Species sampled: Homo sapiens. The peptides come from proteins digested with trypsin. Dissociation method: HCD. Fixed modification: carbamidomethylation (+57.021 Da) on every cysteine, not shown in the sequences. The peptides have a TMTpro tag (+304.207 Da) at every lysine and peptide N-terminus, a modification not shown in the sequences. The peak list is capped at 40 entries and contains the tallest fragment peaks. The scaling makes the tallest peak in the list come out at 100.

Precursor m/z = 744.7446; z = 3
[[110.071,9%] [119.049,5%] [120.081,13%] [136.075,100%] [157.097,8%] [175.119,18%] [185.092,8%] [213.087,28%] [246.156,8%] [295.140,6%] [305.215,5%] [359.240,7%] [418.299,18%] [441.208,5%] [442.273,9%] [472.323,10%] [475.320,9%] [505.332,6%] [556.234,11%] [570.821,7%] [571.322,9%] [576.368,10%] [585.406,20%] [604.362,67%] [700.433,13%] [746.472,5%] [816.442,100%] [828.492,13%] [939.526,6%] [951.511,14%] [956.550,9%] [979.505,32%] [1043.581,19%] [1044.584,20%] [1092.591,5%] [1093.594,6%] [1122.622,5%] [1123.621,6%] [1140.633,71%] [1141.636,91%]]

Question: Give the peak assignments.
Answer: 136.075 Y immonium; 157.097 internal-PS-CO; 175.119 y1; 185.092 internal-PS; 213.087 internal-PD; 246.156 y2; 305.215 cleaved tag; 359.240 y3; 418.299 b1; 441.208 internal-PSQQ; 472.323 y4; 475.320 b2; 556.234 internal-PSQQD; 570.821 y10++; 571.322 y10++ 13C; 576.368 a3; 585.406 y5; 604.362 b3; 700.433 y6; 816.442 b5; 828.492 y7; 939.526 y8-NH3; 951.511 a6; 956.550 y8; 979.505 b6; 1043.581 y9; 1044.584 y9 13C; 1092.591 b7; 1093.594 b7 13C; 1122.622 y10-H2O; 1123.621 y10-H2O 13C; 1140.633 y10; 1141.636 y10 13C

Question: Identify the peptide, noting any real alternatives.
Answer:
1. LGEPDYIPSQQDILLAR (high, 99%)

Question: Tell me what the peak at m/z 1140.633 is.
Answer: The peak at m/z 1140.633 belongs to y10, i.e. the last 10 residues (PSQQDILLAR), charge 1+.

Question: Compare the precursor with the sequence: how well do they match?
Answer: Calculated m/z: 744.7447; error: -0.1 ppm.